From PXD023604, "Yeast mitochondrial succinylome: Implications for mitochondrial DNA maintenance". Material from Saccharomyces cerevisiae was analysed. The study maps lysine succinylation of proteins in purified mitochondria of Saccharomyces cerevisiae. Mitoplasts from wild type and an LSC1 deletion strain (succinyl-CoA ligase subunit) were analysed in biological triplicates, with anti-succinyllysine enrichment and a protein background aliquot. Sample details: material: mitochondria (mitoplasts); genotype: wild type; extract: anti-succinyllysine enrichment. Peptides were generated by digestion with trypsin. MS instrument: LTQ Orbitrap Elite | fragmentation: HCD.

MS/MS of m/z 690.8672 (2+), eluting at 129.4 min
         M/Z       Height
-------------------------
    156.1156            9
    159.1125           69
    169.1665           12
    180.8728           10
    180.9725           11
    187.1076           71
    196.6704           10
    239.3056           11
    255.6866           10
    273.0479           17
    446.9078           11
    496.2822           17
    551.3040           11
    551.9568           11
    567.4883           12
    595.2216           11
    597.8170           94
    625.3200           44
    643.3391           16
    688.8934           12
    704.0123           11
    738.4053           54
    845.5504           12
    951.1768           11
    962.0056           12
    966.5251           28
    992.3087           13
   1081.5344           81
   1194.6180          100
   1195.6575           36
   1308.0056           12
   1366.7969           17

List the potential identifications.
* SVIDK(+100.02)IESYVK | 90%

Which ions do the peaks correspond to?
a2 = 159.11, b2 = 187.11, y4 = 496.28, y9 2+ = 597.82, y5 = 625.32, b5 = 643.34, y6 = 738.41, y7 = 966.53, y8 = 1081.53, y9 = 1194.62

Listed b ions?
b2 and b5.

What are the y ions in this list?
y4, y5, y6, y7, y8 and y9.

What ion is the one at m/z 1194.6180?
m/z 1194.6180 is due to y9, that is, the last 9 residues (IDKIESYVK), charge 1+.